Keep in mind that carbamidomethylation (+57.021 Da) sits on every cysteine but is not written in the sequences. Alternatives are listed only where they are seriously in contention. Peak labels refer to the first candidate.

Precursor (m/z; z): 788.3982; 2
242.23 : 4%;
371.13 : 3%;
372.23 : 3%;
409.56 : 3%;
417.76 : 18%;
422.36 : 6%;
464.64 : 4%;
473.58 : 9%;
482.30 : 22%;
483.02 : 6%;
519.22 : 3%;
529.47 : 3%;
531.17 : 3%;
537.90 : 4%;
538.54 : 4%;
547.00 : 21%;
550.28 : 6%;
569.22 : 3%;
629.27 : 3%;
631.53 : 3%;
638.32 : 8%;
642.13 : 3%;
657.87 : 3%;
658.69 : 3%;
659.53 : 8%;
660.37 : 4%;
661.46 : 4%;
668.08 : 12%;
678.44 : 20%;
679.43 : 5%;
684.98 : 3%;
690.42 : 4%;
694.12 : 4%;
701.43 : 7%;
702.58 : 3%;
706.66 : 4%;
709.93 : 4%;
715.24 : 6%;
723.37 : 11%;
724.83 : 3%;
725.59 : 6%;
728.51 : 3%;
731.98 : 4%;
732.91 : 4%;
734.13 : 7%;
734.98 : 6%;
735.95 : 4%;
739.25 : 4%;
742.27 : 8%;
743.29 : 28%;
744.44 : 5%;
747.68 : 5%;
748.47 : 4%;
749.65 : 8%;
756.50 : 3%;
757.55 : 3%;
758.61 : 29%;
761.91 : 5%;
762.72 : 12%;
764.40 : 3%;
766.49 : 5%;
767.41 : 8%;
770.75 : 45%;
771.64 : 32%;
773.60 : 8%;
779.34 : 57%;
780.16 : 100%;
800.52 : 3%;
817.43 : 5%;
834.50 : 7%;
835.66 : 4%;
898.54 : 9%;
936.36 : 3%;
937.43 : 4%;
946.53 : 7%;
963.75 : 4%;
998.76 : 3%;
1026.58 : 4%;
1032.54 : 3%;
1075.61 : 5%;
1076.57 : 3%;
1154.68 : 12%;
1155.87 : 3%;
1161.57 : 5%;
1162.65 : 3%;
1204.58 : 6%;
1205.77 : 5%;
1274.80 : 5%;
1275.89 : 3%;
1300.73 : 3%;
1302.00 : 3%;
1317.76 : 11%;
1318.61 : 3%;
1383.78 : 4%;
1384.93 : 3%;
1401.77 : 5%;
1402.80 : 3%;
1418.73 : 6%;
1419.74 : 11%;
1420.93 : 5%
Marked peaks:
* 422.36 = y3 +CSR
* 550.28 = y4 +K
* 678.44 = y5 +Q
* 834.50 = y6 +R
* 417.76 = y6(2+)
* 482.30 = y7(2+) +E
* 547.00 = y8(2+) +E
* 668.08 = y10(2+) +LE
* 242.23 = b2 +LQ
* 742.27 = b6
* 898.54 = b7 +R
* 1026.58 = b8 +Q
* 1154.68 = b9 +K
* 1401.77 = b11 +CS
* 817.43 = y6-NH3
* 946.53 = y7-NH3
* 473.58 = y7-H2O(2+)
* 1075.61 = y8-NH3
* 1204.58 = y9-NH3
* 1317.76 = y10-NH3
* 1383.78 = b11-H2O
* 779.34 = p-H2O(2+)
* 679.43 = y5 13C
* 835.66 = y6 13C
* 1076.57 = y8-NH3 13C
* 1155.87 = b9 13C
* 1205.77 = y9-NH3 13C
* 1318.61 = y10-NH3 13C
* 1384.93 = b11-H2O 13C
* 1402.80 = b11 13C
Best hit: LQLEEERQKCSR (99%)
PTMs: only the fixed ones | Bond coverage: 8 of 11 | Source protein: Leucine-rich repeat flightless-interacting protein 2 (Lrrfip2, Q91WK0) | Stretches of unproven order: L1-Q2, L3-E4, C10-S11

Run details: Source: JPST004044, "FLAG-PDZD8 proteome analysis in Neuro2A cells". The biological material was derived from Mus musculus. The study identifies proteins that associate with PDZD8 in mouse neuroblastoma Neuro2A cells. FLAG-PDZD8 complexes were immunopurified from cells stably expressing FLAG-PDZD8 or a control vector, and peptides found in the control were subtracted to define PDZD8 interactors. Sample details: strain: Neuro2A; material: cells; extract: FLAG immunoprecipitate. Peptides were generated by digestion with trypsin. Data were collected on LTQ Orbitrap. Fragment masses are of low resolution, good to about 0.5 m/z.